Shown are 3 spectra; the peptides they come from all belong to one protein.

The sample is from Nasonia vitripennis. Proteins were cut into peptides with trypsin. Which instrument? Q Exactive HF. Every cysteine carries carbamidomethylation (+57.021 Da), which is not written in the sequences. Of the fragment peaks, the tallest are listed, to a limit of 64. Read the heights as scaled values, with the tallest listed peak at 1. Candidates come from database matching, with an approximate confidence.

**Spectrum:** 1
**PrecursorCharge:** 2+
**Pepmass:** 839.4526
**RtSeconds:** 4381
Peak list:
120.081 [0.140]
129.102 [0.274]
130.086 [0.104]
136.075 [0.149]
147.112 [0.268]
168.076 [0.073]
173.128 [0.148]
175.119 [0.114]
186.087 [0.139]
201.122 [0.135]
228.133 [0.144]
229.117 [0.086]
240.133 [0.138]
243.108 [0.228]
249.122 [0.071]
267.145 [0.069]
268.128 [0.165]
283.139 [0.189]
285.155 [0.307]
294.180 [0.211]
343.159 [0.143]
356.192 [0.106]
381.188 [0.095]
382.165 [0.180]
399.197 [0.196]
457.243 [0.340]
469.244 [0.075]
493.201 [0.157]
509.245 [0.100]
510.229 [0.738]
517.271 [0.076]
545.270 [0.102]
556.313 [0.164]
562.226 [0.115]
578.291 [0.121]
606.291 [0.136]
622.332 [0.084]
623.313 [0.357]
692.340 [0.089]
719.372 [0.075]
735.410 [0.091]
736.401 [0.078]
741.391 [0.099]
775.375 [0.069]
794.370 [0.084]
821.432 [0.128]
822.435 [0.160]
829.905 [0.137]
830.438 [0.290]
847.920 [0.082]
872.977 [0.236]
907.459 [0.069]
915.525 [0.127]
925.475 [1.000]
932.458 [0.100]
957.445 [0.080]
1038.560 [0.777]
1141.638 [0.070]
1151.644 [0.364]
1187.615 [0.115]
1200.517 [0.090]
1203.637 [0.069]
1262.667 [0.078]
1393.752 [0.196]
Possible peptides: {"QGVNQLLSPGQVYFK": 0.99}
Fragment annotation:
  147.112 y1
  294.180 y2
  457.243 y3
  556.313 y4
  741.391 y6
  925.475 y8
  1038.560 y9
  1151.644 y10
  1393.752 y12
  186.087 b2
  285.155 b3
  399.197 b4
  129.102 y1-18
  130.086 y1-17
  907.459 y8-18
  1262.667 y11-17
  168.076 b2-18
  267.145 b3-18
  268.128 b3-17
  381.188 b4-18
  509.245 b5-18
  510.229 b5-17
  622.332 b6-18
  623.313 b6-17
  735.410 b7-18
  736.401 b7-17
  1203.637 b12-18
  830.438 precursor-18^2+
  173.128 internal-LS-28
  201.122 internal-LS
  228.133 internal-QV
  243.108 internal-NQ
  283.139 internal-PGQ
  356.192 internal-NQL
  545.270 internal-PGQVY
  692.340 internal-PGQVYF
  120.081 imm F
  136.075 imm Y

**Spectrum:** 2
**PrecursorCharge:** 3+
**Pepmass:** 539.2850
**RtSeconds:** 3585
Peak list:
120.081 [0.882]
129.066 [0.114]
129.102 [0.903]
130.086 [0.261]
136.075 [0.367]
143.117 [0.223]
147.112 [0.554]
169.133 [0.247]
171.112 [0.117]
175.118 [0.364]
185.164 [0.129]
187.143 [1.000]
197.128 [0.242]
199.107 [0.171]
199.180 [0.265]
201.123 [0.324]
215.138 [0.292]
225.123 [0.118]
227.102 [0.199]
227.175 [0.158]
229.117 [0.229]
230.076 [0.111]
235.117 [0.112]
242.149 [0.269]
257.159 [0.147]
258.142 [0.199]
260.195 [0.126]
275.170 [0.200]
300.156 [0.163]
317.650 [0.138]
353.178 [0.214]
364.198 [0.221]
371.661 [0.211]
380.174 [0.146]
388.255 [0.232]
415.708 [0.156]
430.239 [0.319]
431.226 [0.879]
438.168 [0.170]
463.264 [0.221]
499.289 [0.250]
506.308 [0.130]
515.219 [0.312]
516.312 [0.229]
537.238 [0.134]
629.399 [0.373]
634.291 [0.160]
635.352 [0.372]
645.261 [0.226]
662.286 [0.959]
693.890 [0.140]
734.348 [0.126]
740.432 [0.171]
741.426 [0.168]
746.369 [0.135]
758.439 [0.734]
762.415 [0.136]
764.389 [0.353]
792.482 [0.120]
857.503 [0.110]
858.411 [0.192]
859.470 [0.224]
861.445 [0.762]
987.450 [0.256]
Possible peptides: {"DNERFPVEIQLQK": 0.99}
Fragment annotation:
  147.112 y1
  275.170 y2
  388.255 y3
  516.312 y4
  629.399 y5
  758.439 y6
  857.503 y7
  693.890 y11^2+
  230.076 b2
  515.219 b4
  662.286 b5
  380.174 b6^2+
  858.411 b7
  987.450 b8
  129.102 y1-18
  130.086 y1-17
  257.159 y2-18
  258.142 y2-17
  499.289 y4-17
  740.432 y6-18
  645.261 b5-17
  371.661 b6-17^2+
  634.291 a5
  120.081 imm F

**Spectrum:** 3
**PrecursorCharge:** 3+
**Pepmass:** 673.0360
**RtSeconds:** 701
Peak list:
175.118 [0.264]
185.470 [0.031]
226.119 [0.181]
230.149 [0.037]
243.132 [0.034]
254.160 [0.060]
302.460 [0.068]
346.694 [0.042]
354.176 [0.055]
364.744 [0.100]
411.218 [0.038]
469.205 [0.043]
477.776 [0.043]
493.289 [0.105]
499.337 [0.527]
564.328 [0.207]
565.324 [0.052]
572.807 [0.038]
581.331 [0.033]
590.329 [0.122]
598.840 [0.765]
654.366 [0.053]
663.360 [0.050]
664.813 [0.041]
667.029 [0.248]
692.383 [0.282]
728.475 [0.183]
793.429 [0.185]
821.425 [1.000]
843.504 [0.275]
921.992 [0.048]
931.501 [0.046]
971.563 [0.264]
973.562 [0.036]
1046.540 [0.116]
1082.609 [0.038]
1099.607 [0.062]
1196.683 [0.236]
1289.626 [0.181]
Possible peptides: {"RPAPAAQEPQQDTKPVKR": 0.99}
Fragment annotation:
  175.118 y1
  499.337 y4
  728.475 y6
  364.744 y6^2+
  843.504 y7
  971.563 y8
  1099.607 y9
  1196.683 y10
  598.840 y10^2+
  663.360 y11^2+
  254.160 b2
  493.289 b5
  564.328 b6
  692.383 b7
  346.694 b7^2+
  821.425 b8
  411.218 b8^2+
  1046.540 b10
  1289.626 b12
  921.992 b17^2+
  477.776 y8-17^2+
  1082.609 y9-17
  590.329 y10-17^2+
  654.366 y11-18^2+
  793.429 a8
  667.029 precursor-18^3+
  226.119 internal-PQ
  230.149 internal-TK
  354.176 internal-PQQ
  469.205 internal-PQQD

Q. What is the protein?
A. RCC1-like domain-containing protein (A0A7M7Q3H8).

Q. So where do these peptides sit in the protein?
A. RPAPAAQEPQQDTKPVKR (9-26), DNERFPVEIQLQK (182-194), QGVNQLLSPGQVYFK (240-254).

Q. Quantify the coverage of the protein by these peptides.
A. 46 of 446 residues; coverage 10%.